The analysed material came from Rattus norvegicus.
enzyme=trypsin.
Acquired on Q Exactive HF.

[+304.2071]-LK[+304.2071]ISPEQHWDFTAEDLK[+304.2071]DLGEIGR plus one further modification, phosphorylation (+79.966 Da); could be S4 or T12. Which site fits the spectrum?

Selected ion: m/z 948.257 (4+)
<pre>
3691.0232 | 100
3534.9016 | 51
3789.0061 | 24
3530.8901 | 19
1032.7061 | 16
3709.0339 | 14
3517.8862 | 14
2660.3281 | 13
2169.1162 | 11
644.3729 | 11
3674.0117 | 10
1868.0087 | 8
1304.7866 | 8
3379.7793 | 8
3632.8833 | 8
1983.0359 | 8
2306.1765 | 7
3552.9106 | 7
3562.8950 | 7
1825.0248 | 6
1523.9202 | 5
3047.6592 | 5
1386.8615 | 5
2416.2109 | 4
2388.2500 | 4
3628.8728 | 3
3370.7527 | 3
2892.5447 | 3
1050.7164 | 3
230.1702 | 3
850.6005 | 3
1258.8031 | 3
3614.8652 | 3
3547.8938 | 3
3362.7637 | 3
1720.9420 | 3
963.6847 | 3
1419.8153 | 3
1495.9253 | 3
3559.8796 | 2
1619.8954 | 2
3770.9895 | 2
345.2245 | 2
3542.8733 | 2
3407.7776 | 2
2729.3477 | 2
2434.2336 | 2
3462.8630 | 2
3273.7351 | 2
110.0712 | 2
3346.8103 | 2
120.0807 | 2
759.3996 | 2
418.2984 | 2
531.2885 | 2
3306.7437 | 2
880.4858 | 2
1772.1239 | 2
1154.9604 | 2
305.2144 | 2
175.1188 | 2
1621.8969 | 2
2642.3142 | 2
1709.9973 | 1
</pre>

Ion evidence (y14 at 1868.0087, y16 at 2169.1162 and y20 at 2660.3281) fits S4, not T12. The modification is located at S4, i.e. [+304.2071]-LK[+304.2071]IS[+79.9663]PEQHWDFTAEDLK[+304.2071]DLGEIGR.

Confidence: 99%
Explained peaks: y1 (175.1188) | y3 (345.2245) | y5 (531.2885) | y6 (644.3729) | y7 (759.3996) | y9 (1304.7866) | y10 (1419.8153) | y12 (1619.8954) | y13 (1720.9420) | y14 (1868.0087) | y15 (1983.0359) | y16 (2169.1162) | y17 (2306.1765) | y18 (2434.2336) | y20 (2660.3281) | b1 (418.2984) | b2 (850.6005) | b3 (963.6847) | b8 (1621.8969) | y18-H2O (2416.2109) | y20-H2O (2642.3142) | y21-H3PO4 (2729.3477) | b4-H3PO4 (1032.7061) | b6-H3PO4 (1258.8031) | b7-H3PO4 (1386.8615) | b8-H3PO4 (1523.9202) | b9-H3PO4 (1709.9973) | b10-H3PO4 (1825.0248) | b15-H3PO4 (2388.2500) | b23-H3PO4 (3517.8862) | immonium H (110.0712) | immonium F (120.0807) | cleaved tag (305.2144)